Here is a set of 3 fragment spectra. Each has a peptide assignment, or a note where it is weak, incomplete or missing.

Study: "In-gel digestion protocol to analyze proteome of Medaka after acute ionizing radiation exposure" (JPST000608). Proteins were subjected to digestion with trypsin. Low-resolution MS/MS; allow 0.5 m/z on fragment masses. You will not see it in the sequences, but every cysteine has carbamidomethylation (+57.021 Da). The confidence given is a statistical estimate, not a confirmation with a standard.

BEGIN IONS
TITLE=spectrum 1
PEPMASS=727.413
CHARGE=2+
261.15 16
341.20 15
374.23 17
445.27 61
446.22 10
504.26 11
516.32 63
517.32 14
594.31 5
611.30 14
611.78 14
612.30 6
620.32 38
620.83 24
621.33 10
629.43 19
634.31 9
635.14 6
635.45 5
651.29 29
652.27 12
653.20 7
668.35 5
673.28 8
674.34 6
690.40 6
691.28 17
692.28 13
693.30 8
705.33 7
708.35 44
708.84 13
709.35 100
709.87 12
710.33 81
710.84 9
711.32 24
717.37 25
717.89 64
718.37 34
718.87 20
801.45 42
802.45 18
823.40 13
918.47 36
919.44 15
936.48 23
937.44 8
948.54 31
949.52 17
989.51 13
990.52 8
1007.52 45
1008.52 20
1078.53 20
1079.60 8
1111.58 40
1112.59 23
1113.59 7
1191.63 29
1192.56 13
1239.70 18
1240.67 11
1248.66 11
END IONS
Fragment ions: 261.15 y3, 341.20 b3, 374.23 y4, 445.27 y5, 446.22 y5+i, 504.26 b4, 516.32 y6, 517.32 y6+i, 620.32 y12²⁺, 629.43 y7, 634.31 b5-NH3, 651.29 b5, 652.27 b5+i, 705.33 b6-NH3, 717.37 prec-H2O²⁺, 718.37 prec-NH3²⁺, 801.45 y9, 802.45 y9+i, 823.40 b7, 918.47 b8-H2O, 936.48 b8, 937.44 b8+i, 948.54 y10, 949.52 y10+i, 989.51 b9-H2O, 1007.52 b9, 1008.52 b9+i, 1078.53 b10, 1079.60 b10+i, 1111.58 y11, 1112.59 y11+i, 1191.63 b11, 1192.56 b11+i, 1239.70 y12, 1240.67 y12+i, 1248.66 b12
ID: VIQYFATIAALGGK as its M+2 isotope - 99%
Modifications: none
Formula: C69H110N16O18

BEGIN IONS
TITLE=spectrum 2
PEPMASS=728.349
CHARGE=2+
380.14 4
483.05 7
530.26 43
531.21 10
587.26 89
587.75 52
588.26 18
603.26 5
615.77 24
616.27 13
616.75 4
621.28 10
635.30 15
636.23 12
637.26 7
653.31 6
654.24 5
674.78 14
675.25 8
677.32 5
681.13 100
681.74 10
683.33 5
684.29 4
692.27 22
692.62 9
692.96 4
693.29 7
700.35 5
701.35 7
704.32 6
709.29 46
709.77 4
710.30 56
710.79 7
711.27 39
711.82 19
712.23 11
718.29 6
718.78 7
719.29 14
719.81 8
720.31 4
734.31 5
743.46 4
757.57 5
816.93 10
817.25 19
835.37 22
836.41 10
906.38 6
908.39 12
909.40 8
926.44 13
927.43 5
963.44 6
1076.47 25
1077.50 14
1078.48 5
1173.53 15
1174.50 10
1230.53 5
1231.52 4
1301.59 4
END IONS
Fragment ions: 380.14 b5, 530.26 y6, 531.21 y6+i, 587.26 y13²⁺, 603.26 b8-H2O, 615.77 y14²⁺, 621.28 b8, 677.32 y7, 704.32 b9-H2O, 719.29 prec-H2O²⁺, 734.31 y8, 835.37 y9, 836.41 y9+i, 906.38 y10, 908.39 b11-H2O, 926.44 b11, 927.43 b11+i, 963.44 y11, 1076.47 y12, 1077.50 y12+i, 1173.53 y13, 1174.50 y13+i, 1230.53 y14, 1231.52 y14+i, 1301.59 y15
ID: GPAGPP[+15.9949]GATGFP[+15.9949]GGAGR - 75%

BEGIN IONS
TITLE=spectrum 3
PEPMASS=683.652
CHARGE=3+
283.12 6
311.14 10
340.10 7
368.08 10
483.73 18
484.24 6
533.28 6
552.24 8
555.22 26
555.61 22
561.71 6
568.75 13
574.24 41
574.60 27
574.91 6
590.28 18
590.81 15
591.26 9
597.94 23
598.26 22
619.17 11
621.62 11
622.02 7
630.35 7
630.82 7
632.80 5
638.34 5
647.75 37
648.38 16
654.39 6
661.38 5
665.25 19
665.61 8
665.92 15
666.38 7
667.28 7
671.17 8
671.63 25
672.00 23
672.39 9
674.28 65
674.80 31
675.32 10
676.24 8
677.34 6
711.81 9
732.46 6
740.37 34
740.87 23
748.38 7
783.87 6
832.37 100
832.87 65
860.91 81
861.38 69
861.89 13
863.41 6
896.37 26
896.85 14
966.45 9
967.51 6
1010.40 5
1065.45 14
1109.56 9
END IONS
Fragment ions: none made
ID: no confident match